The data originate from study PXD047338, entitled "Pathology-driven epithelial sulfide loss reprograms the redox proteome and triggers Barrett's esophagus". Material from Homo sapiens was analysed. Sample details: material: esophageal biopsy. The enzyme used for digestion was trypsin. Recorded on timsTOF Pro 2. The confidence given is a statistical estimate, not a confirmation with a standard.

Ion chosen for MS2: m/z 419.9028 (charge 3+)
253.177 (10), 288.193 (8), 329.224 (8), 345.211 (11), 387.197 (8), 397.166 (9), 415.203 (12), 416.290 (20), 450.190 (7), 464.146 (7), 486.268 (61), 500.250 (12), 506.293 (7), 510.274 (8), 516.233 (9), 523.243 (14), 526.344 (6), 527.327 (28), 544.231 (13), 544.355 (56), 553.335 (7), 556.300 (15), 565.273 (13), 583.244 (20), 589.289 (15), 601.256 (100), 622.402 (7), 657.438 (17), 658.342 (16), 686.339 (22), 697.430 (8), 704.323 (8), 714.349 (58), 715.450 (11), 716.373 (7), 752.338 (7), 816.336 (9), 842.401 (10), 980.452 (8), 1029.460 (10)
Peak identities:
- 416.290: y3 +LRK
- 544.355: y4 +Q
- 657.438: y5 +I
- 329.224: y5^2
- 544.231: b4
- 601.256: b5 +G
- 714.349: b6 +I
- 842.401: b7 +Q
- 556.300: b9^2 +LR
- 526.344: y4-H2O
- 527.327: y4-NH3
- 697.430: y6-NH3
- 583.244: b5-H2O
- 387.197: a3
Proposed sequence: REEEGIQLRK (leaning, 65%); or REEEGLQLRK (doubtful, 30%)
I/L variants: identical fragment masses.
Measured neutral mass: 1256.687 Da